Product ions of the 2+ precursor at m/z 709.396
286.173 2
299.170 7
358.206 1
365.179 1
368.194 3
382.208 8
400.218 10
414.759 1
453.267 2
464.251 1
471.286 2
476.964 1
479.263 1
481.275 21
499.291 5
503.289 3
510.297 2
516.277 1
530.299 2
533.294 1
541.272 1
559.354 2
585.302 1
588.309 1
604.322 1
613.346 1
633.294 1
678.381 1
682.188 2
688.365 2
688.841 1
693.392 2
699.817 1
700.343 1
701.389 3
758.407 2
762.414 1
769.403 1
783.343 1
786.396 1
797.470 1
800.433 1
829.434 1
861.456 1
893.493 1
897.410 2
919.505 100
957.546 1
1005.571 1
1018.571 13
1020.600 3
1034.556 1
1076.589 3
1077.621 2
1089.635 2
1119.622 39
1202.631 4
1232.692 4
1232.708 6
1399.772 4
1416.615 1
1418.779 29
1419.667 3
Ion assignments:
299.170 b3
382.208 b4-18
400.218 b4
481.275 b5-18
499.291 b5
530.299 int. PFK(hib)A
919.505 y7
957.546 b8
1018.571 y8
1119.622 y9
1232.708 y10
Suggested sequence: NAITVPFK(hib)AWGK (less likely, 35%); or NAITVPFKAWGK(hib) (less likely, 5%)
Observed mass: 1416.777 Da

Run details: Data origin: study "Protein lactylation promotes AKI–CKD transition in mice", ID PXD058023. Sample: Mus musculus. Sample details: material: kidney. The protease here was trypsin. Tandem mass spectra were obtained on timsTOF Pro. Where isotope peaks gave a fragment's charge, it was converted to its singly charged m/z.